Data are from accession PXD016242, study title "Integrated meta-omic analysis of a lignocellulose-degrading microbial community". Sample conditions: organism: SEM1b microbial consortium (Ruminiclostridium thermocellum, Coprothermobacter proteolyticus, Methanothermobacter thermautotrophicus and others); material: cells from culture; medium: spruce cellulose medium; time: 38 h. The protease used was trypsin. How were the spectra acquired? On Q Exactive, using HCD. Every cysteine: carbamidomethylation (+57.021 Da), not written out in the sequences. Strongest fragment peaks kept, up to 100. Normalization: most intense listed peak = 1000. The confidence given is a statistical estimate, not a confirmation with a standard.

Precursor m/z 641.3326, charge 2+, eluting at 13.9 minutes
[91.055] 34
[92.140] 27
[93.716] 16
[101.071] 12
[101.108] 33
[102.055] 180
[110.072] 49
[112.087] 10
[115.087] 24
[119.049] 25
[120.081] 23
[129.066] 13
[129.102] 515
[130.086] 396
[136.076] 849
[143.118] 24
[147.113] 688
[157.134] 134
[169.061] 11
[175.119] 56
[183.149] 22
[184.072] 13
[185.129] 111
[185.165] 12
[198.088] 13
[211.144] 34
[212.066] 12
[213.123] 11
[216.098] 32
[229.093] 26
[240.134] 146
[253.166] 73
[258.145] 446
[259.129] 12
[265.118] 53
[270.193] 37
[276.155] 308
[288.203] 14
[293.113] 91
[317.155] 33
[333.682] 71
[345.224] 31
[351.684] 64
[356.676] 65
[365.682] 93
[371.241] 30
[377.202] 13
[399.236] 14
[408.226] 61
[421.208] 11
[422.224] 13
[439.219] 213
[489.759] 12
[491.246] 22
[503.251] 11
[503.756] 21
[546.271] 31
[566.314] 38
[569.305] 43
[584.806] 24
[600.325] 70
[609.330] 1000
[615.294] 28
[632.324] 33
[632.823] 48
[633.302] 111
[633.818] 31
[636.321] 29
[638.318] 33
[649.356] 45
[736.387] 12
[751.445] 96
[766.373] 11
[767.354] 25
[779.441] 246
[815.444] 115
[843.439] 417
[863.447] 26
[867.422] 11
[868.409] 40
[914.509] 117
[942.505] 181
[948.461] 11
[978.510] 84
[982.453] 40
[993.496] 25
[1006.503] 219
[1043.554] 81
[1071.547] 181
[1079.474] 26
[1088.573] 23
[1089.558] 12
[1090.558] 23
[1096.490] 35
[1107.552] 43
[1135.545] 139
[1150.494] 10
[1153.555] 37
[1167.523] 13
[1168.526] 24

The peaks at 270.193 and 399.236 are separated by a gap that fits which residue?
Spacing 129.043 -> glutamate (E), residue mass 129.043.

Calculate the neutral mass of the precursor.
1280.651 Da = 2 × (m/z − 1.00728).

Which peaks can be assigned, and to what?
y1 +K 147.113; y2 +E 276.155; y3 +Y 439.219; y5 +PL 649.356; y6 +S 736.387; b2 +LR 270.193; b3 +E 399.236; b4 +M[+15.9949] 546.271; b5 +S 633.302; b5++ 317.155; b6++ +P 365.682; b7 +L 843.439; b7++ 422.224; b8 +Y 1006.503; b8++ 503.756; b9 +E 1135.545; y1-H2O 129.102; y1-NH3 130.086; y2-H2O 258.145; y2-NH3 259.129; y3-H2O 421.208; y8-CH4SO 948.461; b2-NH3 253.166; b5-CH4SO 569.305; b5-H2O 615.294; b6-H2O++ 356.676; b7-CH4SO 779.441; b8-CH4SO 942.505; b9-CH4SO 1071.547; a3 371.241; a7 815.444; a8 978.510; a9 1107.552; prec-CH4SO++ 609.330; prec-H2O++ 632.324; internal-PL-CO 183.149; internal-PL 211.144; internal-YE-CO 265.118; internal-YE 293.113; internal-PLYE 503.251; immonium K 101.108; immonium E 102.055; immonium R-NH3 112.087; immonium Y 136.076; prec-H2O++ 13C 632.823

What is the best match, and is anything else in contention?
LREM[+15.9949]SPLYEK
ID confidence: very strong, 99%

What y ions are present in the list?
y1, y2, y3, y5 and y6.